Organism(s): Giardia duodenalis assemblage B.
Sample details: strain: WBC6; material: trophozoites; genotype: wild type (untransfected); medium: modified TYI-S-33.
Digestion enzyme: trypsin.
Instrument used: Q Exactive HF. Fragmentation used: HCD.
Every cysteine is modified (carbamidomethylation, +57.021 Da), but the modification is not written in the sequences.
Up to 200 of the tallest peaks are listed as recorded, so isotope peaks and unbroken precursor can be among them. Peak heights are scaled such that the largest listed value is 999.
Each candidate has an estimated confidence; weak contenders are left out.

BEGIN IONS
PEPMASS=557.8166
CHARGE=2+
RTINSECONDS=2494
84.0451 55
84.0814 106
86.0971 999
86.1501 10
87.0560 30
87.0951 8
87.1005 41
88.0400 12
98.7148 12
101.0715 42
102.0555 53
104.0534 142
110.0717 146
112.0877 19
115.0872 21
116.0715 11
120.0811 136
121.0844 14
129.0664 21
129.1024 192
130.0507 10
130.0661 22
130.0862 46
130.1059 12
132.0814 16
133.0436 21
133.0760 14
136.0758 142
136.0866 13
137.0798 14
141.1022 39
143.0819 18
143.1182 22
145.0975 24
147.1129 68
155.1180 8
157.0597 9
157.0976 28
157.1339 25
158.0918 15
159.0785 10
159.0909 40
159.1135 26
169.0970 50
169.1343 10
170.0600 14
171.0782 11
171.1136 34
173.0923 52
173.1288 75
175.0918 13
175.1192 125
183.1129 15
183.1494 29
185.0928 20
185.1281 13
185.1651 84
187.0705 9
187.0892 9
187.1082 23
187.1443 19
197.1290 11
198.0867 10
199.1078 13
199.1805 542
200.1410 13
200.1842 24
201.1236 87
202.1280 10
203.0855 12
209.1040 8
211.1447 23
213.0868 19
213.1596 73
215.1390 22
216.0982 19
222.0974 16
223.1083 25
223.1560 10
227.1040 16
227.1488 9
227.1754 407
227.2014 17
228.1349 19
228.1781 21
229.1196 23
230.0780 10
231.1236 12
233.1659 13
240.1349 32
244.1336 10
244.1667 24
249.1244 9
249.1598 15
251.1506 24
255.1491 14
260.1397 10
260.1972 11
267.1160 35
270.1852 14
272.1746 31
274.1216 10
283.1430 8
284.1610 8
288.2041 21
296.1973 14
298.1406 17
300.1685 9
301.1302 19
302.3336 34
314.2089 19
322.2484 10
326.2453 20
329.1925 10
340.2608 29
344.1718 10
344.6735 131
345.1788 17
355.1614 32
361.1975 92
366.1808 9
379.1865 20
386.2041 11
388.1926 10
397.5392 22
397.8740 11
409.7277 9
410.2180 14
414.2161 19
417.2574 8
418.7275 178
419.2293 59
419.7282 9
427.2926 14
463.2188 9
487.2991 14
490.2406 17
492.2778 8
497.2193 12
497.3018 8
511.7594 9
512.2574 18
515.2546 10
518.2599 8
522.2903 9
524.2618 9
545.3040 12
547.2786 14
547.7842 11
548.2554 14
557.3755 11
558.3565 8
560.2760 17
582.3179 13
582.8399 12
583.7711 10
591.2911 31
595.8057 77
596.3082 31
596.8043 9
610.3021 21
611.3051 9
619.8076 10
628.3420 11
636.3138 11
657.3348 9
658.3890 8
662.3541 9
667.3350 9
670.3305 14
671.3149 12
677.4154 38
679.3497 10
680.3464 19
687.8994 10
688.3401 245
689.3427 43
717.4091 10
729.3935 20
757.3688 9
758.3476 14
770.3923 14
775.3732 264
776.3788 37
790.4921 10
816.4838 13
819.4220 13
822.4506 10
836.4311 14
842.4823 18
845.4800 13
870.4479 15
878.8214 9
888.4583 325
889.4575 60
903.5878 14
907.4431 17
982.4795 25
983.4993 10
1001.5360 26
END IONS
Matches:
- ILLSPTEWR [50%]
- LLLSPTEWR [50%]
Precursor neutral mass: 1113.619 Da
Peak assignments under the best match:
ion	m/z
immonium E-H2O	84.0451
immonium L/I	86.0971
immonium E	102.0555
immonium R-NH3	112.0877
int SP-CO	157.0976
y(1)-NH3	158.0918
immonium W	159.0909
int PT-CO	171.1136
int LS-CO	173.1288
y(1)	175.1192
int LS-H2O	183.1129
int SP	185.0928
int PT	199.1078
a(2)	199.1805
a(2) isotope	200.1842
int LS	201.1236
int LS isotope	202.1280
b(2)	227.1754
b(2) isotope	228.1781
int LLS-H2O	296.1973
int LLS	314.2089
b(3)-H2O	322.2484
b(3)	340.2608
y(2)-NH3	344.1718
y(5)++	344.6735
y(5)++ isotope	345.1788
y(2)	361.1975
y(6)-H2O++	379.1865
y(6)++	388.1926
b(4)	427.2926
y(3)	490.2406
y(4)	591.2911
y(5)-H2O	670.3305
y(5)-NH3	671.3149
y(5)	688.3401
y(5) isotope	689.3427
y(6)-H2O	757.3688
y(6)-NH3	758.3476
y(6)	775.3732
y(6) isotope	776.3788
y(7)-H2O	870.4479
y(7)	888.4583
y(7) isotope	889.4575
y(8)	1001.5360
Further peaks fit a co-eluting peptide: ARADTLEEELQELR (3+), giving y(2) 288.2041, b(5) 515.2546, y(4) 545.3040, b(6) 628.3420, y(5) 658.3890